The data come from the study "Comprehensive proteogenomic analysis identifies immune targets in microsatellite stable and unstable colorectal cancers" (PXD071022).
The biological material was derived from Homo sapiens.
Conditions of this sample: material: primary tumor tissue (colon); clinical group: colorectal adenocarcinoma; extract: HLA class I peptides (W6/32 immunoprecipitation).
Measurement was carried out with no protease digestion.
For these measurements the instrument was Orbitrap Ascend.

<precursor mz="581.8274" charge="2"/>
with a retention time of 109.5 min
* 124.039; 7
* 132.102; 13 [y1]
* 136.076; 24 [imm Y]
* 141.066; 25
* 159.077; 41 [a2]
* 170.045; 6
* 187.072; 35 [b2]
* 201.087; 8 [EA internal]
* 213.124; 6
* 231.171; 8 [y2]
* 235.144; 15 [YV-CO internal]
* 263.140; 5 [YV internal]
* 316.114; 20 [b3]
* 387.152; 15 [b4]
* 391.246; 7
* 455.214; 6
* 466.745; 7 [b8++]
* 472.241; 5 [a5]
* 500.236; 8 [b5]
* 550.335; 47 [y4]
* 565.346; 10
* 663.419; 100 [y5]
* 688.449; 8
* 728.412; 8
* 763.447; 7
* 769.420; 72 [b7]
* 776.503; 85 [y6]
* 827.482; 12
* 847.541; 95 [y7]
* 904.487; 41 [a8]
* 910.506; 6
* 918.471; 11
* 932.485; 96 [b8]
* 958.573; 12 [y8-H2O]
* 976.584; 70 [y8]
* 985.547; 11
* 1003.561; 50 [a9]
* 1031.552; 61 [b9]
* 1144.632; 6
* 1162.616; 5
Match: GEEALLRYVL (99%)
Mods: none
Molecular formula: C53H87N13O16
Bonds covered: 8 of 9
Protein: SEC14-like protein 1 (SEC14L1, Q92503)
Residues: 359-368
Organism: Homo sapiens
Observed mass: 1161.640 Da
Order not shown by the fragments: G1-E2